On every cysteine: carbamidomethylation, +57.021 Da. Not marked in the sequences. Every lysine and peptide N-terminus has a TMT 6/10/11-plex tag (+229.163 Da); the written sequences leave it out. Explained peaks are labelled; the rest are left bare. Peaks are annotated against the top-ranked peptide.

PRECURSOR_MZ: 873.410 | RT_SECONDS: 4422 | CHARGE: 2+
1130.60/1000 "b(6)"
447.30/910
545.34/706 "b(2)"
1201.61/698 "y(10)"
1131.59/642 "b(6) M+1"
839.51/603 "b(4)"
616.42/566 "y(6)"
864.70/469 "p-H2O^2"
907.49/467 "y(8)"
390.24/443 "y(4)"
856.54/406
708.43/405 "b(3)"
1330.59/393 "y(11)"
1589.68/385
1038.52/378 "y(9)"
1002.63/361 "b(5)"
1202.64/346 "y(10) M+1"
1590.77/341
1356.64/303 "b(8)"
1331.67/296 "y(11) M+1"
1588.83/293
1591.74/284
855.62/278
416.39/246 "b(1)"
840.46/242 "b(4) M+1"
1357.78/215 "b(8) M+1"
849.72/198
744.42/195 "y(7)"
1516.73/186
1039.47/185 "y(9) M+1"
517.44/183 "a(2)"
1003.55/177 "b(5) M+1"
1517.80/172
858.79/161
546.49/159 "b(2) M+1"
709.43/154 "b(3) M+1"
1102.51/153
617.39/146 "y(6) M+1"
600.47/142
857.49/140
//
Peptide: WEYMYQPEAGSR, high, 99%
Modified residues: only the fixed ones
Matched intensity: 71%
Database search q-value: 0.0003

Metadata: The sample material stems from Synechococcus elongatus PCC 7942 = FACHB-805. The sample: strain: PCC 7942; time: dawn; extract: insoluble pellet fraction. Protease used: trypsin. Instrument used: Orbitrap Fusion Lumos. Fragmentation used: CID. Fragment m/z values are accurate only to about 0.5.